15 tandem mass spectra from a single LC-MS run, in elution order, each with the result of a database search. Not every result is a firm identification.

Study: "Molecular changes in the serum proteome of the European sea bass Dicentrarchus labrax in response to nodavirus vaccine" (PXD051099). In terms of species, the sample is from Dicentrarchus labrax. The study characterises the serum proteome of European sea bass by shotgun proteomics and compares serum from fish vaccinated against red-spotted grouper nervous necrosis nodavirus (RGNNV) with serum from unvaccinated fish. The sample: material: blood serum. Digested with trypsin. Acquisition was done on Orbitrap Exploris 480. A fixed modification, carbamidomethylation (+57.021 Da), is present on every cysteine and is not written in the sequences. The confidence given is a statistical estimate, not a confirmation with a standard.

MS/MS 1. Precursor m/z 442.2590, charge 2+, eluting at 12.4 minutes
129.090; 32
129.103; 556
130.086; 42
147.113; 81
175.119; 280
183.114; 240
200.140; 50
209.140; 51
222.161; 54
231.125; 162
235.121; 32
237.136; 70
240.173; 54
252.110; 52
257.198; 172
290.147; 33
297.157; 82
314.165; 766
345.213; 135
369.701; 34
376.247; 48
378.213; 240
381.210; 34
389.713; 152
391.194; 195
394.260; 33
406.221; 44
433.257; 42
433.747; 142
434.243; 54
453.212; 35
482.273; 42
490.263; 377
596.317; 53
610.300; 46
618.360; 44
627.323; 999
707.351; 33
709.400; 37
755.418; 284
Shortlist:
- KKHVTDR | very high, 99%
PTMs: none; Elemental formula: C37H66N14O11; Bonds covered: 6 of 6; Residues whose order the peaks leave open: none
Interpreted peaks: 175.119 (y1), 209.140 (internal HV-CO), 237.136 (internal HV), 240.173 (b2-NH3), 257.198 (b2), 290.147 (y2), 314.165 (y5(2+)), 369.701 (y6-NH3(2+)), 376.247 (b3-H2O), 378.213 (y6(2+)), 391.194 (y3), 394.260 (b3), 433.257 (precursor-H2O(2+)), 433.747 (precursor-NH3(2+)), 453.212 (internal HVTD), 490.263 (y4), 610.300 (y5-NH3), 627.323 (y5), 709.400 (b6), 755.418 (y6)

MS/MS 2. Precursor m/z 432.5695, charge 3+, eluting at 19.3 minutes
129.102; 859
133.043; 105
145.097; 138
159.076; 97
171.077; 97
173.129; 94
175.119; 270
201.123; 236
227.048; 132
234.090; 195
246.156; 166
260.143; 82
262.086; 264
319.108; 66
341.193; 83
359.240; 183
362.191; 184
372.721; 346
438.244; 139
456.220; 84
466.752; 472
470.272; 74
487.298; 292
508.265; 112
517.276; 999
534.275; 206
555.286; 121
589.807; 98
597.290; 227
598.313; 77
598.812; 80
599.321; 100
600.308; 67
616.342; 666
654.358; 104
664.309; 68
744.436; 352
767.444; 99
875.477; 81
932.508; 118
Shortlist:
- VEGDKLVVDGHK | high, 90%
PTMs: none; Elemental formula: C56H94N16O19; Bonds covered: 6 of 11; Residues whose order the peaks leave open: E2-K5, G10-K12
Interpreted peaks: 129.102 (y1-H2O), 201.123 (a2), 341.193 (y3), 456.220 (y4), 555.286 (y5), 589.807 (y11-H2O(2+)), 598.812 (y11(2+)), 654.358 (y6), 767.444 (y7)
Probably co-isolated: TCTGMKEQLAR, 3+, precursor 432.21. Ions: 175.119 (y1), 246.156 (y2), 262.086 (b2), 359.240 (y3), 487.298 (y4), 616.342 (y5), 744.436 (y6), 875.477 (y7)

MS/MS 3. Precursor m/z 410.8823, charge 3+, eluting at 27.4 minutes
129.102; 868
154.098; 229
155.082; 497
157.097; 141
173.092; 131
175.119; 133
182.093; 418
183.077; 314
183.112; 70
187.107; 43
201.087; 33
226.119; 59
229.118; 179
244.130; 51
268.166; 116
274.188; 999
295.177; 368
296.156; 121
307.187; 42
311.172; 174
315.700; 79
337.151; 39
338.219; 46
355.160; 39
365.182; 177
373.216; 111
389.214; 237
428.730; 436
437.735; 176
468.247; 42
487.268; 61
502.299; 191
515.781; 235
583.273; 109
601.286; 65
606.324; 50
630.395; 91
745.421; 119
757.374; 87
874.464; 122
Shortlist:
- EAGVEDKIDVR | very high, 99%
PTMs: none; Elemental formula: C51H87N15O20; Bonds covered: 9 of 10; Residues whose order the peaks leave open: E1-A2
Interpreted peaks: 129.102 (internal GV-CO), 157.097 (internal GV), 173.092 (a2), 175.119 (y1), 183.077 (b2-H2O), 201.087 (b2), 229.118 (internal VE), 244.130 (internal DK), 274.188 (y2), 307.187 (y5-NH3(2+)), 315.700 (y5(2+)), 373.216 (y6(2+)), 389.214 (y3), 428.730 (y7-H2O(2+)), 437.735 (y7(2+)), 487.268 (y8(2+)), 502.299 (y4), 515.781 (y9(2+)), 630.395 (y5), 745.421 (y6), 874.464 (y7)

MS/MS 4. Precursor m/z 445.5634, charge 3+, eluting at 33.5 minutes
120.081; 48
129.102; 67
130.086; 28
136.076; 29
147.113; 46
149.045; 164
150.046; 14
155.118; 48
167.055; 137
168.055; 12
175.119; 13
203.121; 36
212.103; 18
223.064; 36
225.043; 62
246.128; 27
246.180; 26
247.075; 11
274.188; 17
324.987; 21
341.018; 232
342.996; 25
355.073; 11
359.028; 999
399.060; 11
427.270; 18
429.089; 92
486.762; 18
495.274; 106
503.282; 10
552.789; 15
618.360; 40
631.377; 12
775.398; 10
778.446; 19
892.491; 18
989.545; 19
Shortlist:
- VMDPNFKENLK | high, 90%
PTMs: none; Elemental formula: C59H95N15O18S; Bonds covered: 7 of 10; Residues whose order the peaks leave open: V1-M2, E8-L10
Interpreted peaks: 120.081 (imm F), 129.102 (y1-H2O), 130.086 (y1-NH3), 147.113 (y1), 203.121 (a2), 486.762 (y8-NH3(2+)), 495.274 (y8(2+)), 503.282 (y4), 552.789 (y9(2+)), 631.377 (y5), 778.446 (y6), 892.491 (y7), 989.545 (y8)

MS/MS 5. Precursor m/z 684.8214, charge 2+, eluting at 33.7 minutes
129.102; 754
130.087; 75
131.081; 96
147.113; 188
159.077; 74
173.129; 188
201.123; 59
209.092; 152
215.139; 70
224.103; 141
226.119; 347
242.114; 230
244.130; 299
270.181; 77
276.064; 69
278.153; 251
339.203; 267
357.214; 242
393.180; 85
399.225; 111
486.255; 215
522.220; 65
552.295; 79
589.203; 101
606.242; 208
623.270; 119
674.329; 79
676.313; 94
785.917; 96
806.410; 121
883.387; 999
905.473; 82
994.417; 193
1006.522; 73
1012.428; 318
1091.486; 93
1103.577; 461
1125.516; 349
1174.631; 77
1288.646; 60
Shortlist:
- DKLEPYTEDMK | very high, 99%
PTMs: none; Elemental formula: C59H93N13O22S; Bonds covered: 8 of 10; Residues whose order the peaks leave open: D1-K2, P5-Y6
Interpreted peaks: 129.102 (y1-H2O), 130.087 (y1-NH3), 147.113 (y1), 226.119 (b2-H2O), 244.130 (b2), 278.153 (y2), 339.203 (b3-H2O), 357.214 (b3), 393.180 (y3), 486.255 (b4), 522.220 (y4), 606.242 (y5-NH3), 623.270 (y5), 676.313 (precursor-NH3(2+)), 883.387 (y7), 994.417 (y8-H2O), 1012.428 (y8), 1091.486 (b9), 1125.516 (y9)

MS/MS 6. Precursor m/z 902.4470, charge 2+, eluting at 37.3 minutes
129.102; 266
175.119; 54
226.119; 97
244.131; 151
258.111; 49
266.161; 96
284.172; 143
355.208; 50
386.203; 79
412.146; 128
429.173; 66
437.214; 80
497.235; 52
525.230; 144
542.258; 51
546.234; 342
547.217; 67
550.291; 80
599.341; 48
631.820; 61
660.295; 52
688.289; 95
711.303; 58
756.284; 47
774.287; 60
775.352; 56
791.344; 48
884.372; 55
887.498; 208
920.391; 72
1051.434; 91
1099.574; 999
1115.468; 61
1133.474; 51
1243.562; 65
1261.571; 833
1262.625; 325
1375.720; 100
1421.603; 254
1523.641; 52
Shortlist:
- GNEGALYPDGTSPELKR | high, 90%
PTMs: none; Elemental formula: C77H122N22O28; Bonds covered: 5 of 16; Residues whose order the peaks leave open: G1-A5, P8-D9, G10-K16
Interpreted peaks: 175.119 (y1), 258.111 (internal EGA), 412.146 (b5-NH3), 429.173 (b5), 525.230 (b6-NH3), 542.258 (b6), 550.291 (y10(2+)), 631.820 (y11(2+)), 688.289 (b7-NH3), 887.498 (y8), 1099.574 (y10), 1262.625 (y11), 1375.720 (y12)

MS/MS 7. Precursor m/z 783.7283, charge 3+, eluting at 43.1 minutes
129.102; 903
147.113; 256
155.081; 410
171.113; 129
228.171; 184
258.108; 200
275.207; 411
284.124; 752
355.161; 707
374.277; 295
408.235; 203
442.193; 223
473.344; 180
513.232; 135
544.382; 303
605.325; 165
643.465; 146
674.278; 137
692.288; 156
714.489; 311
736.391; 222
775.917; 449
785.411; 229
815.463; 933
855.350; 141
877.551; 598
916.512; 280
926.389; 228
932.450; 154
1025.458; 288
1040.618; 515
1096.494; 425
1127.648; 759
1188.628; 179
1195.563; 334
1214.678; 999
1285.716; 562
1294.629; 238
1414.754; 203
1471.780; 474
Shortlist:
- KVGSVTCEATQGSQTPLSETLR | high, 90%
PTMs: only the fixed ones; Elemental formula: C96H165N29O37S; Bonds covered: 6 of 21; Residues whose order the peaks leave open: K1-V2, G3-A9, T10-Q11, G12-Q14, P16-L17, S18-R22
Interpreted peaks: 228.171 (b2), 408.235 (y7(2+)), 605.325 (y5), 815.463 (y7), 916.512 (y8), 932.450 (b9), 1188.628 (y11)

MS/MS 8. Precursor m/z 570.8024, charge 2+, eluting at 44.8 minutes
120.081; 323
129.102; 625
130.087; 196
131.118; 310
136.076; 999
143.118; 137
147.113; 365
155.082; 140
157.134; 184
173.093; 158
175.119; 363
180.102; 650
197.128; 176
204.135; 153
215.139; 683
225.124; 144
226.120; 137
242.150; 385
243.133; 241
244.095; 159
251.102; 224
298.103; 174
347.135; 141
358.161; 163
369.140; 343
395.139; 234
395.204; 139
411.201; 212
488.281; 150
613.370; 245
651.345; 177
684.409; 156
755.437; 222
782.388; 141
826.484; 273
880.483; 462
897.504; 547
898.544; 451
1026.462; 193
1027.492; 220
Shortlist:
- IM(ox)GTELGYIK | high, 90%
PTMs: oxidation on M2; Elemental formula: C51H85N11O16S; Bonds covered: 3 of 9; Residues whose order the peaks leave open: G3-I9
Interpreted peaks: 129.102 (y1-H2O), 130.087 (y1-NH3), 136.076 (imm Y), 147.113 (y1), 197.128 (b2-CH4SO), 880.483 (y8), 1027.492 (y9)
Probably co-isolated: LEDMYNQVK, 2+, precursor 570.27. Ions: 243.133 (b2), 358.161 (b3), 488.281 (y4), 651.345 (y5), 782.388 (y6), 1026.462 (y8)

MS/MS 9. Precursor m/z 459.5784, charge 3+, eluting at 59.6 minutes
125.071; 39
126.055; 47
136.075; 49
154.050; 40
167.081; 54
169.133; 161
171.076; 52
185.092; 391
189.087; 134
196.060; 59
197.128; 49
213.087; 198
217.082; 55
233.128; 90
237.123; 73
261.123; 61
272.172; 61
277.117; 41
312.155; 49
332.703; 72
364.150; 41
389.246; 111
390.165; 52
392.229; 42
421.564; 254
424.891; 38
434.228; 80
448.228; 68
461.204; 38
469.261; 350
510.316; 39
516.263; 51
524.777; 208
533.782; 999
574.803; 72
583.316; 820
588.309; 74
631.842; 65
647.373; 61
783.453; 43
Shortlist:
- SETYLHLVWTK | low, 60%
Interpreted peaks: 136.075 (imm Y), 189.087 (a2), 217.082 (b2), 392.229 (y6(2+)), 783.453 (y6)

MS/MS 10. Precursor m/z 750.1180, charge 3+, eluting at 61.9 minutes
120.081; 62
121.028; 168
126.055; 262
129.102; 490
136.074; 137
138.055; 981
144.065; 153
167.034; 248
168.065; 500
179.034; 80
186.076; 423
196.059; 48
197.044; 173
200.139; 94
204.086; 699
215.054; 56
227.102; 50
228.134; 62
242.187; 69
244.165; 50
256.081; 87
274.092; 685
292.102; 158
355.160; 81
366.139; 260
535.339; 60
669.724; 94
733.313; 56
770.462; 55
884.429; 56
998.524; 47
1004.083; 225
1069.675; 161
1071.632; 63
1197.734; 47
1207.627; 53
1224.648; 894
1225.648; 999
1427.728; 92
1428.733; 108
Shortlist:
- LKPEQITQIQPQKLTLTLR | low, 60%
Interpreted peaks: 242.187 (b2), 535.339 (y9(2+)), 669.724 (y17(3+)), 770.462 (y13(2+)), 1004.083 (y17(2+)), 1069.675 (y9), 1197.734 (y10)

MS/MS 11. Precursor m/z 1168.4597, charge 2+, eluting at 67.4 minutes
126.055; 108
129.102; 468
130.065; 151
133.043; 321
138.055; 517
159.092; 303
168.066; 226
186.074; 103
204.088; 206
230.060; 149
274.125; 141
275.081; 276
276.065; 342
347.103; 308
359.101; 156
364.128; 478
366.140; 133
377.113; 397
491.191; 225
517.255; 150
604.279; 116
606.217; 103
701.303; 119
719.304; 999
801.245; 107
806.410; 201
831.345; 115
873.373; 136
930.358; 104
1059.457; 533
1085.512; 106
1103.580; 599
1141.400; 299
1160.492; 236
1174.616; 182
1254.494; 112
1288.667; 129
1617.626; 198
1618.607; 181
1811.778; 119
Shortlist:
- LDKCSDPGWTCCYTDLCNA | high, 90%
PTMs: only the fixed ones; Elemental formula: C95H142N26O35S4; Bonds covered: 7 of 18; Residues whose order the peaks leave open: L1-S5, P7-G8, C11-D15, C17-A19
Interpreted peaks: 133.043 (imm C(cam)), 159.092 (imm W), 347.103 (y3-NH3), 364.128 (y3), 491.191 (internal DKCS), 604.279 (b5), 701.303 (b6-H2O), 719.304 (b6), 873.373 (b8), 930.358 (b15(2+)), 1059.457 (b9), 1160.492 (b10), 1617.626 (y13)

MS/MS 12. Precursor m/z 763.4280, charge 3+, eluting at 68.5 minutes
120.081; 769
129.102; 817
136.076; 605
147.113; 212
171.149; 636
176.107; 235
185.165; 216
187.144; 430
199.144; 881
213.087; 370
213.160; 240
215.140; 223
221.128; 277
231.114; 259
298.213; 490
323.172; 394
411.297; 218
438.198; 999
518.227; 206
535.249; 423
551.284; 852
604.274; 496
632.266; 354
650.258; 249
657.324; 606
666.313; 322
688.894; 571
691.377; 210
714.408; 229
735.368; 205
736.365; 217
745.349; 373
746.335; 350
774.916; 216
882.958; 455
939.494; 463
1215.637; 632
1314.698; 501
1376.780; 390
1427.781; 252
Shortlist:
- VVVLITDGDPSDIDKYGIIKK | high, 90%
PTMs: none; Elemental formula: C104H174N24O33; Bonds covered: 7 of 20; Residues whose order the peaks leave open: T6-D7, G8-D9, P10-K20
Interpreted peaks: 129.102 (y1-H2O), 136.076 (imm Y), 147.113 (y1), 171.149 (a2), 199.144 (b2), 298.213 (b3), 411.297 (b4), 688.894 (y12(2+)), 774.916 (y14(2+)), 882.958 (y16(2+)), 939.494 (y17(2+)), 1376.780 (y12)

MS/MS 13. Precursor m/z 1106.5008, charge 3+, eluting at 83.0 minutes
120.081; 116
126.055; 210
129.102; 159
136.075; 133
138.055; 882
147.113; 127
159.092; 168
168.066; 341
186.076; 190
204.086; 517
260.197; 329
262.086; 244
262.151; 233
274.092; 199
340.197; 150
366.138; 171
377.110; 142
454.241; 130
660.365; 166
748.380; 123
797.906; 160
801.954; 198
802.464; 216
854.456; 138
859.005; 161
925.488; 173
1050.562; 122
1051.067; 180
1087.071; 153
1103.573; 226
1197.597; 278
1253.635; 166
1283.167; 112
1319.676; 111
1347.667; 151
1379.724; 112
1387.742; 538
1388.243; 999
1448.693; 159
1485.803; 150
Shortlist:
- TCDSCGDQGMNGDLVIVYDVNRDTSLGDIK | high, 90%
PTMs: only the fixed ones; Elemental formula: C134H217N39O53S3; Bonds covered: 10 of 29; Residues whose order the peaks leave open: T1-C2, S4-C5, G6-Q8, G9-M10, N11-V15, Y18-D28
Interpreted peaks: 129.102 (y1-H2O), 136.075 (imm Y), 147.113 (y1), 260.197 (y2), 262.086 (b2), 377.110 (b3), 748.380 (y13(2+)), 797.906 (y14(2+)), 854.456 (y15(2+)), 1103.573 (y20(2+)), 1197.597 (y22(2+)), 1347.667 (y25(2+))

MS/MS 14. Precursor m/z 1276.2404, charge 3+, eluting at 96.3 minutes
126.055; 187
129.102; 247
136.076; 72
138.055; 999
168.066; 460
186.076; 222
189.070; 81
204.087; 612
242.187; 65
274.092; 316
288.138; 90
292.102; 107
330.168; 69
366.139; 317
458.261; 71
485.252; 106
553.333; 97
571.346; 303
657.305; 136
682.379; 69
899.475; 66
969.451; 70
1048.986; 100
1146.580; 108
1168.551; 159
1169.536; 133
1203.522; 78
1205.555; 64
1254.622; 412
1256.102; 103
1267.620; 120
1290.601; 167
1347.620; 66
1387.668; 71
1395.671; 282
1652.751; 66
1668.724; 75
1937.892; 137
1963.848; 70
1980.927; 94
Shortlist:
- GMVYDENNNPIGNAEISVAGINHDVTCGLDGDYFR | high, 90%
PTMs: only the fixed ones; Elemental formula: C162H244N46O58S2; Bonds covered: 10 of 34; Residues whose order the peaks leave open: G1-M2, Y4-N9, P10-I11, G12-A14, E15-I21, N22-H23, D24-V25, T26-D30, G31-D32, Y33-R35
Interpreted peaks: 136.076 (imm Y), 189.070 (b2), 288.138 (b3), 485.252 (y3), 657.305 (y5), 1169.536 (y21(2+)), 1203.522 (y10), 1205.555 (b23(2+)), 1290.601 (y24(2+)), 1395.671 (y26(2+)), 1668.724 (y14)

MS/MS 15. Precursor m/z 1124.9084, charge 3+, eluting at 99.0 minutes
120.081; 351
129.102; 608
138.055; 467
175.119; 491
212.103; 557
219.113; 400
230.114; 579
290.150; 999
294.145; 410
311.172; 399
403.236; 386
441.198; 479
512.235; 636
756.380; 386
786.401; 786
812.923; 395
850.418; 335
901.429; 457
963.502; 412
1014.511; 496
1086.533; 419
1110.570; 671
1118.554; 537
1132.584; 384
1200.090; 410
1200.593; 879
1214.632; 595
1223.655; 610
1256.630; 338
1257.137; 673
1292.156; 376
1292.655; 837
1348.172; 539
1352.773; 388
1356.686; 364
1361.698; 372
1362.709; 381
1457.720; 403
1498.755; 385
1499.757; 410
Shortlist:
- AFAIIDQDKSGFIEEDELKLFLQNFSAGAR | high, 90%
PTMs: none; Elemental formula: C153H234N38O48; Bonds covered: 8 of 29; Residues whose order the peaks leave open: A1-F2, I5-K19, Q23-A29
Interpreted peaks: 120.081 (imm F), 175.119 (y1), 219.113 (b2), 290.150 (b3), 403.236 (b4), 850.418 (y8), 963.502 (y9), 1110.570 (y10), 1223.655 (y11)